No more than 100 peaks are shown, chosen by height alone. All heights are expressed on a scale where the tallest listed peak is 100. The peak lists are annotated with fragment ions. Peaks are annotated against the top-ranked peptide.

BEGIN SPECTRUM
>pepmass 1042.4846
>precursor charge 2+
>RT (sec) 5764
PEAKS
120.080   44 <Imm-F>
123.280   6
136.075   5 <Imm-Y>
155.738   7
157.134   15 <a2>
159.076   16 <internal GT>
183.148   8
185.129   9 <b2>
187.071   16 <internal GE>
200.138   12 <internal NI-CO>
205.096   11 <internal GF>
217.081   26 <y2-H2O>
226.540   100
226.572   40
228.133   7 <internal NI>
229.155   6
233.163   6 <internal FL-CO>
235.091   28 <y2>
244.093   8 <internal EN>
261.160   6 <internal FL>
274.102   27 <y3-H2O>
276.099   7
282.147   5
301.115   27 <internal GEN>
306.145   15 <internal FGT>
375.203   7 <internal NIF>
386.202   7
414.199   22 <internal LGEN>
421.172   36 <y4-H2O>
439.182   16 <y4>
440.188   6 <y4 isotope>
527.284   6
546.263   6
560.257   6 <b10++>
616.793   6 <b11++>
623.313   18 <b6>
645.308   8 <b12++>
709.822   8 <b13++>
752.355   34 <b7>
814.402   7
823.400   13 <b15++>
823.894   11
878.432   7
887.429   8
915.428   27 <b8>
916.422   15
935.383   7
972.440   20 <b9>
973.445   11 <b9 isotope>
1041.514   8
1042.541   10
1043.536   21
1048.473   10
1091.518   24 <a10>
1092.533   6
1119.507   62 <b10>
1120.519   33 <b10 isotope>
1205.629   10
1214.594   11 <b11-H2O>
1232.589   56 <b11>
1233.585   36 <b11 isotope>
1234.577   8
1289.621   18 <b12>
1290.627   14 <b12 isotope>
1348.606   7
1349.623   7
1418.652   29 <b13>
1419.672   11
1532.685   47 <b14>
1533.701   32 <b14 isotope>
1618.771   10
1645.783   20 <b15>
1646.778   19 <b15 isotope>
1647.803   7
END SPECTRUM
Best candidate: AIETAHEYGFLGENIFGTD
Estimated probability: 0.99
Calculated mass: 2082.9535 Da | Precursor mass error: +0.6 ppm | Matched intensity: 71% | Cleavages seen: 12 of 18 | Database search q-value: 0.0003 | Organism: Fervidobacterium changbaicum | Precursor neutral mass: 2082.955 Da | Peptide ends: one end was not made by the enzyme

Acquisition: Organism of origin: Fervidobacterium changbaicum. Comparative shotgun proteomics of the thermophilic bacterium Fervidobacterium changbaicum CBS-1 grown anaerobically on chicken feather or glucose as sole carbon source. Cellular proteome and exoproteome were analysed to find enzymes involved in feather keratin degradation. Recorded for this sample: strain: CBS-1; genome: CP026721. Proteins were digested with trypsin. Note that the instrument was Orbitrap Exploris 480.